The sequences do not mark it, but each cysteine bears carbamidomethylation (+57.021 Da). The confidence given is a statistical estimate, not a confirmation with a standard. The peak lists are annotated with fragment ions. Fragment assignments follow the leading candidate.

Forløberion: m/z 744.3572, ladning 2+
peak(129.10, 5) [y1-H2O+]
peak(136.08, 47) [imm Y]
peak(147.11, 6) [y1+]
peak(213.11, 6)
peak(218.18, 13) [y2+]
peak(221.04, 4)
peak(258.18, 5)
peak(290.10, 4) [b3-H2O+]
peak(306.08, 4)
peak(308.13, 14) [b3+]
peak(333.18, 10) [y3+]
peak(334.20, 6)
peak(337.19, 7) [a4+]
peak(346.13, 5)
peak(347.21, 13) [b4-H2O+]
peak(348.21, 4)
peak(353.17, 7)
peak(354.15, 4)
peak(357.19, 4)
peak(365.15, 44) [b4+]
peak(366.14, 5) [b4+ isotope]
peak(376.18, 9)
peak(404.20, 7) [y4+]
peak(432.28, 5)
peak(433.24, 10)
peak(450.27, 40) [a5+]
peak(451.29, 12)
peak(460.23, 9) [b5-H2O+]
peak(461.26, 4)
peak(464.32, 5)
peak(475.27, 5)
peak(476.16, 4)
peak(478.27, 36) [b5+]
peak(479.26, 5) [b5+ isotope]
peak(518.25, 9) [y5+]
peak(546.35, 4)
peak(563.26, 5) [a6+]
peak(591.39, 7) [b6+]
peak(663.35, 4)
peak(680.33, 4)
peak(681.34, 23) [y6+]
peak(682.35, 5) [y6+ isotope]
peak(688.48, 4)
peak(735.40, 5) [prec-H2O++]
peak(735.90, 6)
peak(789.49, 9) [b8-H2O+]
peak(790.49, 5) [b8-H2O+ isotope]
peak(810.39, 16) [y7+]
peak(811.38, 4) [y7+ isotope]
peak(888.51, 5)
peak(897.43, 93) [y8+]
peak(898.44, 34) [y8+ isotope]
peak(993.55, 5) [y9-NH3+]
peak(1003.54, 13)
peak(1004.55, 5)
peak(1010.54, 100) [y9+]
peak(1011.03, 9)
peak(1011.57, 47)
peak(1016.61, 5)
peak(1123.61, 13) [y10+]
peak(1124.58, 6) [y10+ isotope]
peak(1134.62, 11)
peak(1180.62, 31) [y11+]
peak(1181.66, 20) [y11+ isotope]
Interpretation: SGYGIISEYNADAK (0.99)
Modified residues: none | Chemical formula: C65H98N16O24 | Calculated mass: 1486.6940 Da | Precursor mass error: +3.9 ppm | Matched intensity: 75% | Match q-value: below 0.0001 | Taxon: Nitrosopumilus maritimus

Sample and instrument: This one is from Nitrosopumilus maritimus SCM1. The sample: strain: SCM1; material: whole cells; medium: trace metal clean medium with 1 mM ammonia. Cleavage enzyme: trypsin. Instrument: Orbitrap Fusion. The fragment scans are low resolution (about ±0.5 m/z).